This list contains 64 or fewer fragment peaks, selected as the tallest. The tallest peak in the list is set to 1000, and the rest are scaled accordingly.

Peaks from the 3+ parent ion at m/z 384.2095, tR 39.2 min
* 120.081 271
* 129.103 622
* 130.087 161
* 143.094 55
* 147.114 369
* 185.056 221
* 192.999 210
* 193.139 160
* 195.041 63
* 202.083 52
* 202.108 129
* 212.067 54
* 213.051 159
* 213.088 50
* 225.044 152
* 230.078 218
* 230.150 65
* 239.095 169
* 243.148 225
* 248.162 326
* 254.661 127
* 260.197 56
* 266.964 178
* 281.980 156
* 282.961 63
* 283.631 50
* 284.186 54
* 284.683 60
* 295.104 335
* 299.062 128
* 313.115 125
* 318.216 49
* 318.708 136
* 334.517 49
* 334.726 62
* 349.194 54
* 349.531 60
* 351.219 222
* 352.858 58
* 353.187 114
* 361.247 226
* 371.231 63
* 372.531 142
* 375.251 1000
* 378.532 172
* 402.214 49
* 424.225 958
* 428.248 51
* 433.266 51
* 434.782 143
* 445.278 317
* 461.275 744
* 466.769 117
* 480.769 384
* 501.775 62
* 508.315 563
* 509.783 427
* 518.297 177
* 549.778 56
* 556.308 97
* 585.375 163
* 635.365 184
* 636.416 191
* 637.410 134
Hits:
1. DNGDIKFLTK	0.99
Modified residues: none; Formula: C51H83N13O17; Calculated monoisotopic mass: 1149.6030 Da; From protein: Signal peptidase complex catalytic subunit SEC11C (SEC11C, Q9BY50); Location: 117-126; Species: Homo sapiens; Precursor neutral mass: 1149.607 Da
Matched peaks:
y6^2+: 375.251
y8^2+: 461.275
y1-H2O: 129.103
y4: 508.315
y9-NH3^2+: 509.783
y1: 147.114
y2: 248.162
immonium F: 120.081
y3: 361.247
b2: 230.078
y5: 636.416
y9^2+: 518.297
precursor-NH3^3+: 378.532
y1-NH3: 130.087
b2-NH3: 213.051
y5^2+: 318.708
y4^2+: 254.661
y2-H2O: 230.150
b2-H2O: 212.067
a2: 202.083

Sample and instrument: Source species: Homo sapiens. The digesting enzyme was trypsin. Which fragmentation method? HCD.